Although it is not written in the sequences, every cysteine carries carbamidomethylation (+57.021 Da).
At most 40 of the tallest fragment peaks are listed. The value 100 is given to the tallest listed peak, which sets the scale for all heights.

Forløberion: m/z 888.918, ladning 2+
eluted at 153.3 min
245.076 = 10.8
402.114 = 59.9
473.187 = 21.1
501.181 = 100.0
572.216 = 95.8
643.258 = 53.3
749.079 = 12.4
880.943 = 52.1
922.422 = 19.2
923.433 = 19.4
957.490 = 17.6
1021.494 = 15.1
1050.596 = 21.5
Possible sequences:
- (+42.01)-DDEVAALVVDNGSGM(+15.99)VK 90%
Modifications: acetylation on the N-terminus and oxidation on M15
Formula: C73H121N19O30S
Monoisotopic mass: 1775.8247 Da
Matched intensity: 83%
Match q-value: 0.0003
Measured neutral mass: 1775.821 Da
Peak identities: 245.076 -> a(2), 402.114 -> b(3), 473.187 -> a(4), 501.181 -> b(4), 572.216 -> b(5), 643.258 -> b(6), 922.422 -> y(9), 923.433 -> y(9) M+1, 957.490 -> y(10)-CH4SO, 1021.494 -> y(10)

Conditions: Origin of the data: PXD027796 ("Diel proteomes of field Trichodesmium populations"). Experimental condition: organism: Trichodesmium; material: colonies of mixed morphology; setting: open ocean surface, subtropical Atlantic; extract: SDS protein extract, tryptic digest. Cleaved with trypsin. The measurements were made on Q Exactive HF.